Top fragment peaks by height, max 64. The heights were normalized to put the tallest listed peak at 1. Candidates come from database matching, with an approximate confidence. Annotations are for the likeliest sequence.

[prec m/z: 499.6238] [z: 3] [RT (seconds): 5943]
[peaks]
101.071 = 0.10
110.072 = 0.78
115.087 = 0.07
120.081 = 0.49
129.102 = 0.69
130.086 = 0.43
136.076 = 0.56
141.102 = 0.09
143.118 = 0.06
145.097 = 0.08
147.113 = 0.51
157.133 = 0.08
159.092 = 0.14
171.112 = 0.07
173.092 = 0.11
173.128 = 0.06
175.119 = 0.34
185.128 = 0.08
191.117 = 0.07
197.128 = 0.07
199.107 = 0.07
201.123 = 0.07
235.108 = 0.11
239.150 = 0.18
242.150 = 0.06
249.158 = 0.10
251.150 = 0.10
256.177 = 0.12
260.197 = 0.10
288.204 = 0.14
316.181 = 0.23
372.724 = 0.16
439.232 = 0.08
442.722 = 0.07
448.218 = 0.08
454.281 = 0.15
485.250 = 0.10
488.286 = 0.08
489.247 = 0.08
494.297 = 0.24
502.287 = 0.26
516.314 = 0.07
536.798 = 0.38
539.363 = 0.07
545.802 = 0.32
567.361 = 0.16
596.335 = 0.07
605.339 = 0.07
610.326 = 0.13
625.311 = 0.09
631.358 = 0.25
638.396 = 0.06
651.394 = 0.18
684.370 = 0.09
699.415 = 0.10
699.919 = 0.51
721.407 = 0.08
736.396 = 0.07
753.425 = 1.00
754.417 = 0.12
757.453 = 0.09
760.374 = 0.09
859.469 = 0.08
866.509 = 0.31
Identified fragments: 147.113 [y1 +K], 260.197 [y2 +L], 494.297 [y4 +SF], 631.358 [y5 +H], 316.181 [y5(2+)], 372.724 [y6(2+) +L], 859.469 [y7 +D], 256.177 [b2 +VR], 454.281 [b4 +PT], 567.361 [b5 +L], 638.396 [b6 +A], 753.425 [b7 +D], 866.509 [b8 +L], 502.287 [b9(2+) +H], 545.802 [b10(2+) +S], 129.102 [y1-H2O], 130.086 [y1-NH3], 239.150 [b2-NH3], 120.081 [b2-NH3(2+)], 736.396 [b7-NH3], 536.798 [b10-H2O(2+)], 610.326 [b11-H2O(2+)], 539.363 [a5], 157.133 [internal LA-CO], 171.112 [internal PT-CO], 185.128 [internal LA], 199.107 [internal PT], 235.108 [internal SF], 251.150 [internal LH], 485.250 [internal LHSF], 110.072 [imm(H)]
Peptide: VRPTLADLHSFLK
Confidence: 0.99
PTMs: none | Molecular formula: C69H113N19O18 | Calculated mass: 1495.8511 Da | Cleavages seen: 10 of 12 | Observed mass: 1495.850 Da

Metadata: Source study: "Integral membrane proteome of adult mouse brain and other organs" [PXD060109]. The material is from Mus musculus. Label-free quantitative proteomics of integral membrane fractions from brain and other organs of adult wild-type mice, used to compare the abundance of calcium transport systems (PMCA, NCX, SERCA) across tissues. There is one run per tissue. Protease: trypsin.